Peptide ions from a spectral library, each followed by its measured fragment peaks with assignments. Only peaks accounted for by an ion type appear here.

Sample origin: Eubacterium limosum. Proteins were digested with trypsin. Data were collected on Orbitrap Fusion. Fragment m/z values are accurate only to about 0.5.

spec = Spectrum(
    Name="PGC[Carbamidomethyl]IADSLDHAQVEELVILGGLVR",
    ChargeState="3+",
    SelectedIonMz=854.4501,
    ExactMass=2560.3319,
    moz=[387.29, 444.35, 445.34, 501.38, 502.40, 614.40, 633.51, 683.08, 727.56, 728.52, 812.11, 826.63, 827.66, 868.55, 918.20, 939.78, 974.66, 1031.26, 1059.76, 1067.88, 1088.31, 1144.95, 1194.36, 1197.77],
    i=[29, 219, 60, 853, 184, 292, 56, 86, 287, 86, 240, 174, 79, 313, 635, 57, 799, 1000, 438, 64, 93, 137, 194, 44],
    ann=["y3", "y4", "y4 isotope", "y5", "y5 isotope", "y6 or b6", "b12²⁺", "b13²⁺", "y7", "y7 isotope", "b15²⁺", "y8", "y8 isotope", "b16²⁺", "b17²⁺", "y9", "b18²⁺ or y18²⁺", "b19²⁺", "b20²⁺", "y20²⁺", "b21²⁺", "b22²⁺", "b23²⁺", "y11"]
)
ID confidence: 0.99